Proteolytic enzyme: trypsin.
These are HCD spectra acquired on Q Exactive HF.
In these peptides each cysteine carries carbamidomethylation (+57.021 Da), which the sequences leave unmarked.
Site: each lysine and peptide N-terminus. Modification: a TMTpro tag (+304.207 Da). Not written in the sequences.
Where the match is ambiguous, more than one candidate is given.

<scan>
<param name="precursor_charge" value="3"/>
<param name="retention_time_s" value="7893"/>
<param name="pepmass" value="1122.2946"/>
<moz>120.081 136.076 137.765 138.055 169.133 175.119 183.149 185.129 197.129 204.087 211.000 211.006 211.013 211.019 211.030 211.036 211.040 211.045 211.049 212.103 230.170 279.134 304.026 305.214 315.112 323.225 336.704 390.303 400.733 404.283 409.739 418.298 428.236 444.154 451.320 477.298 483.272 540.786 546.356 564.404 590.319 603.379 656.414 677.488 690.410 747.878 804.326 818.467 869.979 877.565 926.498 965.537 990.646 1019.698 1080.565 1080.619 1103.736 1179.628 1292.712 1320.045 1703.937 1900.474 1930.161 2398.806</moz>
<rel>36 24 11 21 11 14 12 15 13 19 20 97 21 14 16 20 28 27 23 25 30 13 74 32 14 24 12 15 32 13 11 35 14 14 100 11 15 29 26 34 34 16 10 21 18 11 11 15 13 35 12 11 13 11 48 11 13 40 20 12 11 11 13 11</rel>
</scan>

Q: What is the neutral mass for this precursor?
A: 3363.862 Da, from (m/z − 1.00728) × 3.

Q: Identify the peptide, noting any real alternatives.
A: LQGSQFDVILADAVGPCGELLAELLK, probability 99%

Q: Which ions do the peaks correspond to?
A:
imm. F 120.081
intact tag 305.214
GPC internal 315.112
a1+ 390.303
b1+ 418.298
PCGE internal 444.154
y1+ 451.320
b2+ 546.356
y2+ 564.404
b3+ 603.379
y3+ 677.488
b4+ 690.410
b5+ 818.467
y5+ 877.565
b6+ 965.537
y6+ 990.646
b7+ 1080.565
y7+ 1103.736
b8+ 1179.628
b9+ 1292.712